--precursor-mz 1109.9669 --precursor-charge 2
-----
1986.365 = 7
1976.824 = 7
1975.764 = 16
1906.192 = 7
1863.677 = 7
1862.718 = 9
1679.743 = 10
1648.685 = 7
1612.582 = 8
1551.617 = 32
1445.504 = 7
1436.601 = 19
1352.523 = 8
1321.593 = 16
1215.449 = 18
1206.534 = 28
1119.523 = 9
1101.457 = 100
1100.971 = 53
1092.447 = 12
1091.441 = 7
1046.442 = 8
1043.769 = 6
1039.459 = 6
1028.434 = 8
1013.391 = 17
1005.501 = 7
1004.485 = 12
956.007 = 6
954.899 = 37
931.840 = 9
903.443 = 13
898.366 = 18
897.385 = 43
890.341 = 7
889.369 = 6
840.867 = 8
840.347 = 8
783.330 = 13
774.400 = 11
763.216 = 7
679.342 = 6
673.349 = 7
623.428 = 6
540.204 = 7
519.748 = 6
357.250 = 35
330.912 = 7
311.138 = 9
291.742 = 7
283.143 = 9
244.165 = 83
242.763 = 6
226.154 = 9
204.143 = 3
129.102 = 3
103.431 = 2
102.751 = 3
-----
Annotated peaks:
244.165: y2 +PK
357.250: y3 +L
673.349: y6 +SND
774.400: y7 +T
903.443: y8 +E
1004.485: y9 +T
1119.523: y10 +D
1206.534: y11 +S
1321.593: y12 +D
1436.601: y13 +D
1551.617: y14 +D
1679.743: y15 +K
897.385: y16 2+ +N
954.899: y17 2+ +D
1028.434: y18 2+ +F
311.138: b2 +YF
540.204: b4 +DN
783.330: b6 +KD
898.366: b7 +D
1013.391: b8 +D
1215.449: b10 +SD
1862.718: b16
931.840: b16 2+
1975.764: b17 +L
129.102: y1-H2O
226.154: y2-H2O
283.143: a2
1100.971: precursor-H2O 2+
1101.457: precursor-NH3 2+
Proposed peptide: YFDNKDDDSDTETSNDLPK [high, 99%]
Molecular formula: C92H135N23O41
Monoisotopic mass: 2217.9186 Da
Explained intensity: 77%
Bonds covered: 15 of 18
Measured neutral mass: 2217.919 Da

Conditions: Sample details: run type: standard. Frag. method: HCD. Source: synthetic peptides.